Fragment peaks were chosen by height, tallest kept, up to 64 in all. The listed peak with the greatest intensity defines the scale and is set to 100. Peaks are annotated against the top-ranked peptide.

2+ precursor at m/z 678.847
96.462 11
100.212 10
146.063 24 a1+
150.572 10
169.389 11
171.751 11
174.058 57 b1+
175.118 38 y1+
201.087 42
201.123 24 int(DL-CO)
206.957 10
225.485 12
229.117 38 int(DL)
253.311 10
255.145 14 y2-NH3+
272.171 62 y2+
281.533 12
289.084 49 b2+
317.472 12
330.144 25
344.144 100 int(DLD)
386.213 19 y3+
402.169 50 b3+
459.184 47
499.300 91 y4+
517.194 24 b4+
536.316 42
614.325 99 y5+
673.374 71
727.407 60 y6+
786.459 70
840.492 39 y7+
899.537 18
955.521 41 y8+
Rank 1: (ac)-MDLDLLDLNPR
Confidence: high, 99%
Calculated monoisotopic mass: 1355.6755 Da; Matched intensity: 66%; Bond coverage: 10 of 10; Protein match: DNA repair protein XRCC3 (XRCC3, O43542); Position in protein: 1-11; Taxon: Homo sapiens; Order not fixed by the main ion series: none

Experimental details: The sample is from Homo sapiens. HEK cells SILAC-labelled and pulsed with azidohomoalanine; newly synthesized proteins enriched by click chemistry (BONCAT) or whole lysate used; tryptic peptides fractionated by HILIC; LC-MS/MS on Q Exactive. The sample: material: cultured cells; fraction: HILIC fraction 8. Digested with trypsin. MS2 fragmentation method: HCD.